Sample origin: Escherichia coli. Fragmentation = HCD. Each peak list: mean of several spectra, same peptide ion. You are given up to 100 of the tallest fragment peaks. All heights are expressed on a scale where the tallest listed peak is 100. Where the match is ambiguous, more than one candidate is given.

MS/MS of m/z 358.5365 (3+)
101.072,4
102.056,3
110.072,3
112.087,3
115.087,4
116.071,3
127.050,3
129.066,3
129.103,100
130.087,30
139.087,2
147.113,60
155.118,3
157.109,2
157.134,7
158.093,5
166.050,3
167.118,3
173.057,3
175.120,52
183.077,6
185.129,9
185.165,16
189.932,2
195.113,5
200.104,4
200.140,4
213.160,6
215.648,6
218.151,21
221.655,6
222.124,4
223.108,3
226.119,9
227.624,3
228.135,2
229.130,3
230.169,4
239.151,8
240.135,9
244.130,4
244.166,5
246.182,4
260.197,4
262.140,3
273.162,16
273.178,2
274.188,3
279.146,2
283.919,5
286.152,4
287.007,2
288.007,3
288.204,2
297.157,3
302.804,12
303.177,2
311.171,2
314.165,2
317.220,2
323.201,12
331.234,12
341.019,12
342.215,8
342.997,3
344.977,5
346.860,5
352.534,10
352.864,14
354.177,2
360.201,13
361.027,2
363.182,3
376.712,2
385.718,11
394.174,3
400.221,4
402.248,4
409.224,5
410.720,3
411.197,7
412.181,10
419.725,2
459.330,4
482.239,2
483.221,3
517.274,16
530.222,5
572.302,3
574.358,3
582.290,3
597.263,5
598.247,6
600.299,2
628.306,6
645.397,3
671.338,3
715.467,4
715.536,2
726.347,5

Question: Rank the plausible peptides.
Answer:
- QKGDADKIAK (confidence 99%)

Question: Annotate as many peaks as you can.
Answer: y1 at 147.113; y2 at 218.151; y3 at 331.234; y4 at 459.330; y4^2 at 230.169; y5 at 574.358; y6 at 645.397; y6^2 at 323.201; y8^2 at 409.224; y1-H2O at 129.103; y1-NH3 at 130.087; y2-H2O at 200.140; y4-NH3^2 at 221.655; y8-H2O^2 at 400.221; b2-H2O at 239.151; b2-NH3 at 240.135; b3-NH3 at 297.157; b4-H2O at 411.197; b4-NH3 at 412.181; b5-H2O at 482.239; b5-NH3 at 483.221; b6-H2O at 597.263; b6-NH3 at 598.247; b7-NH3 at 726.347; b7-H2O^2 at 363.182; b8-H2O^2 at 419.725; a1 at 101.072; prec-H2O^3 at 352.534; prec-NH3^3 at 352.864

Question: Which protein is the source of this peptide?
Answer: Protein YqjC (yqjC, P42616), residues 93 to 102.

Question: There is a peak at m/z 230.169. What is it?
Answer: For m/z 230.169, the assignment is y4^2: the last 4 residues (KIAK), charge 2+.